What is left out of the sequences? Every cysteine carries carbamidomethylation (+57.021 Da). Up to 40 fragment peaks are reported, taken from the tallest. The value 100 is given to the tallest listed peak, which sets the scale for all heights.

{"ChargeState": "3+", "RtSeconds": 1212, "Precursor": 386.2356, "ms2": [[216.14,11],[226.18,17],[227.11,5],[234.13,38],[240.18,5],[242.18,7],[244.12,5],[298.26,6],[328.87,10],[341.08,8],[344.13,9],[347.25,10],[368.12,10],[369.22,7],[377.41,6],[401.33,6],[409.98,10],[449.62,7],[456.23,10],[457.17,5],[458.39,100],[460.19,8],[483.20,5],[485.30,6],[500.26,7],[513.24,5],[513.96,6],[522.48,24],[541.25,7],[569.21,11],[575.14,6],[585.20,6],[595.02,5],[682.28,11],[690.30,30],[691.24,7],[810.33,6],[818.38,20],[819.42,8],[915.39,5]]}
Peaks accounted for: y(8) 2+ (458.39), y(2) (234.13), y(6) (690.30), y(9) 2+ (522.48), y(7) (818.38), y(2)-H2O (216.14), y(7) 2+ (409.98), y(3) (347.25), y(7) 13C (819.42), y(4) (460.19), b(2) (242.18), y(6) 13C (691.24), b(7) (810.33), y(8) (915.39), y(9)-H2O 2+ (513.24)
Rank 1: IKPKDDLISK (very strong, 99%)
Error: -1.2 ppm | Explained intensity: 61% | Bonds covered: 7 of 9 | Source protein: Polyketide biosynthesis cytochrome P450 PksS (pksS, O31785) | Residues: 206-215 | Protein's organism: Bacillus subtilis | Order not fixed by the main ion series: S9-K10

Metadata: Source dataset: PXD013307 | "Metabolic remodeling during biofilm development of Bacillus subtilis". Biological source: Bacillus subtilis subsp. subtilis NCIB 3610 = ATCC 6051 = DSM 10. Experimental condition: strain: NCIB 3610; material: pellicle biofilm cells; time: 32 h. Enzyme: trypsin. Precursors were fragmented using HCD. Fragment masses are of low resolution, good to about 0.5 m/z.